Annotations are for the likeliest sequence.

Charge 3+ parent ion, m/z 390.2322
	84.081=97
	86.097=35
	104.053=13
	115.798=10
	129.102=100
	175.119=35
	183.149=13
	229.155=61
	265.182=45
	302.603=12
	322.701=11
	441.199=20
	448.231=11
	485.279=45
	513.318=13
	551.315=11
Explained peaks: 175.119 y1 | 265.182 y4^2 | 322.701 y5^2 | 485.279 y8^2 | 441.199 internal PLDD | 84.081 imm K-17 | 86.097 imm L/I
Potential peptides: {"KAPLDDVRVR": "90%"}
Theoretical neutral mass: 1167.6724 Da; Matched intensity: 54%; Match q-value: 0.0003; Order not shown by the fragments: K1-A2, P3-D5, V7-V9

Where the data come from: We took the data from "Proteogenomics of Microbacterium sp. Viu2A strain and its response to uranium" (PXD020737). Species sampled: Microbacterium sp. Conditions of this sample: strain: Viu2A. Proteolysis: trypsin. These spectra were measured on Q Exactive HF.